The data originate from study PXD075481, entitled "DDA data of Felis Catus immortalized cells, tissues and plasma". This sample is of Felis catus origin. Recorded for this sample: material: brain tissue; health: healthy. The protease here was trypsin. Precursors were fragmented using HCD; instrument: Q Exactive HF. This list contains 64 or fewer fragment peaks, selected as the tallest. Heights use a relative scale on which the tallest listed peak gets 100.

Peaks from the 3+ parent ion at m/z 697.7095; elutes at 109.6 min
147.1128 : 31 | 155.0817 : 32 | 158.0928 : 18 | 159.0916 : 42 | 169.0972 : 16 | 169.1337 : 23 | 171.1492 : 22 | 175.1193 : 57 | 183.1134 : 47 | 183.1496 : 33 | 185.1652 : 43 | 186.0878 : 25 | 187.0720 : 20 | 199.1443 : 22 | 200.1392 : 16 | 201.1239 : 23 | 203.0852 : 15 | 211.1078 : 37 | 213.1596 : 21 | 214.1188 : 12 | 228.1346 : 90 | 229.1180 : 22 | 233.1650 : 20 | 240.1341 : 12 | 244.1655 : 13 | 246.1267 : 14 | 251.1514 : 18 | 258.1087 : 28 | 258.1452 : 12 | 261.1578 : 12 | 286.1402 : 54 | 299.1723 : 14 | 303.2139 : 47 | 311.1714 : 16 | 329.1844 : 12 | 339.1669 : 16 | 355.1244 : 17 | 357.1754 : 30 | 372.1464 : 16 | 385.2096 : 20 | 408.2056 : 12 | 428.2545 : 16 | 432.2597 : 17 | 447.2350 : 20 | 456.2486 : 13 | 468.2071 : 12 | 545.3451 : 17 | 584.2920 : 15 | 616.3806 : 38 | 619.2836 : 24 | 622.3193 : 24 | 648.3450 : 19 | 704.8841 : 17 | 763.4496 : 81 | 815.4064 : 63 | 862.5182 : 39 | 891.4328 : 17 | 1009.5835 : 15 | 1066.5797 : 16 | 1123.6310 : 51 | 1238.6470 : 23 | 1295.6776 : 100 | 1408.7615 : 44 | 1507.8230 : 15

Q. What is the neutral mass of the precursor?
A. From (m/z − 1.00728) × 3 we get 2090.107 Da.

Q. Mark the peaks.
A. y1 +R = 175.1193 | y2 +K = 303.2139 | y3 +E = 432.2597 | y4 +L = 545.3451 | y5 +A = 616.3806 | y6 +F = 763.4496 | y7 +V = 862.5182 | y8 +F = 1009.5835 | y10 +GG = 1123.6310 | y11 +D = 1238.6470 | y12 +G = 1295.6776 | y12^2 = 648.3450 | y13 +I = 1408.7615 | y13^2 = 704.8841 | y14 +V = 1507.8230 | b2 +LN = 228.1346 | b3 +A = 299.1723 | y1-17 = 158.0928 | b2-17 = 211.1078 | b4-17 = 339.1669 | b5-17 = 468.2071 | a2 = 200.1392 | int VV-28 = 171.1492 | int VI-28 = 185.1652 | int NA = 186.0878 | int GE = 187.0720 | int VV = 199.1443 | int EV-28 = 201.1239 | int VI = 213.1596 | int EV = 229.1180 | int EK-18 = 240.1341 | int AGE = 258.1087 | int EK = 258.1452 | int GEV = 286.1402 | int AGEV = 357.1754 | int GEVV = 385.2096

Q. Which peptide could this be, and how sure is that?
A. LNAGEVVIGDGGFVFALEKR
ID confidence: 0.99
Probable second peptide in the scan: HLELEWTVGPIPVGDGWGK, 3+, precursor 697.35. Ions: y1 = 147.1128 | b2 = 251.1514 | y4 = 447.2350 | y6 = 619.2836 | b5 = 622.3193 | y8 = 815.4064